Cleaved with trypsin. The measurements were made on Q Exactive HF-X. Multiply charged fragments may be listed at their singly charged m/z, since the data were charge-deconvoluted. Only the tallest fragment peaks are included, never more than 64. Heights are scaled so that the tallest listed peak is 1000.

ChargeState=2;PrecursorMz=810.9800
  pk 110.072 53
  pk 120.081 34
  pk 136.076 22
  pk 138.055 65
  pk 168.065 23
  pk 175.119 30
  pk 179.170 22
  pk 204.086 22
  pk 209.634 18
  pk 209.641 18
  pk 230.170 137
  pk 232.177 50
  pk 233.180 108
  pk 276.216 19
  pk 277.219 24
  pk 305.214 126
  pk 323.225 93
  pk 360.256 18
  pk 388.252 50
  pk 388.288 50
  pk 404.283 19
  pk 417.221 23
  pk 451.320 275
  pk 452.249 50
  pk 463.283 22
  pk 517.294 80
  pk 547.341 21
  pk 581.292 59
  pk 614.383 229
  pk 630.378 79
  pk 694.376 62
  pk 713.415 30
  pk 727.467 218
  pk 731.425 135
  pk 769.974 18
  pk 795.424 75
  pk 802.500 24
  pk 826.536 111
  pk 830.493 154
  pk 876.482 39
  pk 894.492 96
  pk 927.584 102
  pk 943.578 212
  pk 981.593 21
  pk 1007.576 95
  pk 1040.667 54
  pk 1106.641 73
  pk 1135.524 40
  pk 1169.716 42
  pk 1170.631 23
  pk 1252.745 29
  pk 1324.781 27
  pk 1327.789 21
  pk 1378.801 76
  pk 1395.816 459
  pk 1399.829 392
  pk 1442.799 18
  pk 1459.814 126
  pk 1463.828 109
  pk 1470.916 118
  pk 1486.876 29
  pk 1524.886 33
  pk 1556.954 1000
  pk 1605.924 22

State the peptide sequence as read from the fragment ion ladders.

Precursor m/z = 810.9800, charge = 2+, neutral mass = 1619.945 Da.

y series, read from the C-terminus, starting from water plus a proton (19.018):
y1 451.320: +432.302 = K(+304.21)
y2 614.383: +163.063 = Y
y3 727.467: +113.084 = L/I
y4 826.536: +99.069 = V
y5 927.584: +101.048 = T
y6 1040.667: +113.083 = L/I
y7 1169.716: +129.049 = E
From the last y ion up to MH+: 451.24 = M(+15.99) with the terminal +304.21

Here is the b series, read from the N-terminus and starting from a proton (1.007):
b1 452.249: +451.242 = M(+15.99) with the terminal +304.21
b2 581.292: +129.043 = E
b3 694.376: +113.084 = L/I
b4 795.424: +101.048 = T
b5 894.492: +99.068 = V
b6 1007.576: +113.084 = L/I
b7 1170.631: +163.055 = Y
What is left from the last b ion to MH+ less water: 432.31 = K(+304.21)

Peptide matched to the spectrum: (tmtpro)-M(ox)ELTVLYK(tmtpro), computed mass 1619.945 Da. The mass differences alone cannot distinguish L from I.

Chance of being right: 0.99
Annotation: 136.076 [imm. Y]; 305.214 [tag ion]; 451.320 [y1]; 452.249 [b1]; 517.294 [b2-64]; 581.292 [b2]; 614.383 [y2]; 630.378 [b3-64]; 694.376 [b3]; 727.467 [y3]; 731.425 [b4-64]; 795.424 [b4]; 826.536 [y4]; 830.493 [b5-64]; 876.482 [b5-18]; 894.492 [b5]; 927.584 [y5]; 943.578 [b6-64]; 1007.576 [b6]; 1040.667 [y6]; 1106.641 [b7-64]; 1169.716 [y7]; 1170.631 [b7]